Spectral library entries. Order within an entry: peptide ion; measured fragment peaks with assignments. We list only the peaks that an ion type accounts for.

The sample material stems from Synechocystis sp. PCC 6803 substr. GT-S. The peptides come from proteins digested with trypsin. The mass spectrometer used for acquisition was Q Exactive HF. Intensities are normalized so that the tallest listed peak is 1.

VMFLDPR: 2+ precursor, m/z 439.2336
* 70.066 ... 0.02 (imm. P)
* 72.081 ... 0.29 (imm. V)
* 86.097 ... 0.10 (imm. L/I)
* 88.040 ... 0.01 (imm. D)
* 104.053 ... 0.45 (imm. M)
* 120.081 ... 0.12 (imm. F)
* 175.119 ... 0.10 (y1)
* 203.121 ... 0.47 (a2)
* 231.116 ... 0.16 (b2)
* 233.164 ... 0.06 (int(FL-CO))
* 251.122 ... 0.02 (int(MF-CO))
* 255.145 ... 0.01 (y2-NH3)
* 261.159 ... 0.04 (int(FL))
* 272.171 ... 1.00 (y2)
* 279.116 ... 0.02 (int(MF))
* 315.177 ... 0.01 (y5-H2O++)
* 376.187 ... 0.05 (int(FLD))
* 378.184 ... 0.03 (b3)
* 500.281 ... 0.04 (y4)
* 507.228 ... 0.01 (int(MFLD))
* 647.351 ... 0.23 (y5)
* 778.394 ... 0.06 (y6)
Match probability: 98%

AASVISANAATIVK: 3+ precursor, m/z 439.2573
* 115.087 ... 1.00 (a2)
* 129.102 ... 0.85 (y1-H2O)
* 130.086 ... 0.67 (y1-NH3)
* 143.081 ... 0.82 (b2)
* 147.113 ... 0.96 (y1)
* 212.102 ... 0.18 (b3-H2O)
* 246.181 ... 0.72 (y2)
* 311.170 ... 0.35 (b4-H2O)
* 359.266 ... 0.15 (y3)
* 460.312 ... 0.49 (y4)
* 531.348 ... 0.49 (y5)
* 602.388 ... 0.33 (y6)
* 716.425 ... 0.38 (y7)
Match probability: 99%